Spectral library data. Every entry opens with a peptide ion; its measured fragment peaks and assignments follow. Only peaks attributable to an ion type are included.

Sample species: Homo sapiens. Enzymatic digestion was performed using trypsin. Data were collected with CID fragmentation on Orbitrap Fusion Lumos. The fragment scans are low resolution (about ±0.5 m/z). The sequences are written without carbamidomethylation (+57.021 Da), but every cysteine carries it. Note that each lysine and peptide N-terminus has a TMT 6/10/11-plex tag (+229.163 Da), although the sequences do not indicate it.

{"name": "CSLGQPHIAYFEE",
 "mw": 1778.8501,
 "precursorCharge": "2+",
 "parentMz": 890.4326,
 "mz": [505.32,561.87,590.38,597.39,647.36,678.86,747.50,752.43,775.49,776.49,816.95,872.51,881.61,1005.58,1009.60,1105.55,1122.63,1190.66,1193.71],
 "relInt": [61,53,12,95,9,89,8,46,100,7,79,14,17,48,32,7,50,7,27],
 "ann": ["b7^2+","b8^2+","b3","b9^2+","b4","b10^2+","a5","b11^2+","b5","b5 iso1","b12^2+","b6","precursor-H2O^2+","y8","b7","b8-NH3","b8","y10","b9"]}
Conf.: firm

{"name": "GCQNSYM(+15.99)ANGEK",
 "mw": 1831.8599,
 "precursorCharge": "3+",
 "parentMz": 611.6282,
 "mz": [376.33,377.29,388.88,470.52,505.37,544.13,562.42,563.37,579.62,605.95,659.47,665.25,676.43,677.41,729.65,730.41,731.45,747.54,776.44,877.46,939.46],
 "relInt": [39,10,7,14,16,100,28,11,47,9,11,28,17,7,22,23,10,8,9,7,13],
 "ann": ["y1","y1 iso1","b5^2+","b6^2+","y2","b7^2+","y3","y3 iso1","b8^2+","precursor-H2O^3+","y4-NH3","b10^2+","y4","y4 iso1","b11^2+","y5-NH3","y5-NH3 iso1","y5","b5","y6-NH3","b6"]}
Conf.: firm